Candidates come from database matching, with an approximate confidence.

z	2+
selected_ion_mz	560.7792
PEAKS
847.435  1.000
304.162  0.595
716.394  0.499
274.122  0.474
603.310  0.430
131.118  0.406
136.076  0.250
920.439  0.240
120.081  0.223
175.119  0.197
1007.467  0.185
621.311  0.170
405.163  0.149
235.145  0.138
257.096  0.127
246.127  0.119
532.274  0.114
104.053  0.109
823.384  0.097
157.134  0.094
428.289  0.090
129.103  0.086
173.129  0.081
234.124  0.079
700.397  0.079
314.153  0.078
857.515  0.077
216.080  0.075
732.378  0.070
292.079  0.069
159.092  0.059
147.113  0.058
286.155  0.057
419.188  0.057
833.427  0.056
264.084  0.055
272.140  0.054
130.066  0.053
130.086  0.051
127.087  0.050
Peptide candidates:
#1 LC[+57.0215]MLALDER [99%]
Mods: carbamidomethylation on C2; Theoretical neutral mass: 1119.5417 Da; Precursor mass error: +2.0 ppm; Protein's organism: Trypanosoma brucei; Observed mass: 1119.544 Da; Order taken from the database: none
Fragment ions: 104.053 imm. M; 175.119 y1; 246.127 a2; 264.084 int. C[+57.0215]M-28; 274.122 b2; 286.155 y2-18; 292.079 int. C[+57.0215]M; 304.162 y2; 405.163 b3; 419.188 y3; 532.274 y4; 603.310 y5; 716.394 y6; 847.435 y7; 1007.467 y8

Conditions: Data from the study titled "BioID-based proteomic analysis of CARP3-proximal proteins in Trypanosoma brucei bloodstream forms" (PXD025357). The sample comes from Trypanosoma brucei. Recorded for this sample: material: cells; time: bloodstream form. Cleaved with trypsin. Recorded on Q Exactive. The peak lists were processed by MaxQuant, which moves fragments of known charge to their 1+ m/z.